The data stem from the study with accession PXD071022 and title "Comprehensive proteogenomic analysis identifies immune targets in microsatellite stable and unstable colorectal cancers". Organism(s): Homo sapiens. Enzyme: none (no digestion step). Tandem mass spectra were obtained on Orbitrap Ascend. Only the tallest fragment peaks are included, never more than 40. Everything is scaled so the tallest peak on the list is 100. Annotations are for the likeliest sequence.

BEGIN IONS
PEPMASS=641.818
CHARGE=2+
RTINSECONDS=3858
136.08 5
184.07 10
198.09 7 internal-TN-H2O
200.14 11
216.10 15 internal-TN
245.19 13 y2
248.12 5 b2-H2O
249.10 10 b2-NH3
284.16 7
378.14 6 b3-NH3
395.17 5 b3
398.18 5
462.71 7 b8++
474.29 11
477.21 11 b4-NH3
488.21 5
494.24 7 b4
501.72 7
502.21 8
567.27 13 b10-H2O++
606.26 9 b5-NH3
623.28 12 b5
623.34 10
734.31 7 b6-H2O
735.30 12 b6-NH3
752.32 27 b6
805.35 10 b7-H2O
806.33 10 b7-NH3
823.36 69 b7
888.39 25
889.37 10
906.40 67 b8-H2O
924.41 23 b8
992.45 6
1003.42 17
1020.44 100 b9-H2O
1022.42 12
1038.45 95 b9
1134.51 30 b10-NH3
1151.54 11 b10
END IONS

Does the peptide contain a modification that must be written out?
No, none.

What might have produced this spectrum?
QHEVEEATNIL
Reliability: very strong

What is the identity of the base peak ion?
You are looking at b9-H2O at m/z 1020.44, which corresponds to the first 9 residues (QHEVEEATN), charge 1+ after loss of water.

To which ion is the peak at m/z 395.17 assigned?
What appears at m/z 395.17 is b3, namely the first 3 residues (QHE), charge 1+.

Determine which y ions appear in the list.
y2.